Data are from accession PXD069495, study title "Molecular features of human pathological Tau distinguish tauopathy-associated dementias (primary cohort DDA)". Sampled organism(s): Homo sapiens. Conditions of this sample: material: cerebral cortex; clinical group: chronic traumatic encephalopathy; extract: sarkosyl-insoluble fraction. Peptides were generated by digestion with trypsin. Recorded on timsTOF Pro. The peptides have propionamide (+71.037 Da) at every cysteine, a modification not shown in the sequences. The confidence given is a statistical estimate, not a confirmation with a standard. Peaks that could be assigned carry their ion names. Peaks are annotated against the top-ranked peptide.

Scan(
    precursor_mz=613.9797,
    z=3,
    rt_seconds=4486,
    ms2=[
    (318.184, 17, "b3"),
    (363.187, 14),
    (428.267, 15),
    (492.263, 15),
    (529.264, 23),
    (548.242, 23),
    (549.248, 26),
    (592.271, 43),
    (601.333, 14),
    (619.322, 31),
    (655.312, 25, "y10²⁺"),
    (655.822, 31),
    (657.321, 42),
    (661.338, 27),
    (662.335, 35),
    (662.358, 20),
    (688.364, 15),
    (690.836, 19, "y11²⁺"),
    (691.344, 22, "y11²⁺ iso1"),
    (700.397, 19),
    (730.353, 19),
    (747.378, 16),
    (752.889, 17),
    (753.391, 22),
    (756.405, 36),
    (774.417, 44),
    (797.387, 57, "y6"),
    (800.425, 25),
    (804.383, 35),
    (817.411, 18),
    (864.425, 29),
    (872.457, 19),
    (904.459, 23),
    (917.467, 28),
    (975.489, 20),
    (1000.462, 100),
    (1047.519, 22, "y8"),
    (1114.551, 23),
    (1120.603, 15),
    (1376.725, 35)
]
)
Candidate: VFAAAAFDHICTFEVK - probable, 90%
Chemical formula: C86H126N20O23S | Monoisotopic mass: 1838.9025 Da | Matched intensity: 15% | Backbone bonds with an ion: 5 of 15 | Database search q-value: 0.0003 | Measured neutral mass: 1838.917 Da | Residues the ladder does not order: V1-A3, F7-D8, H9-I10, C11-K16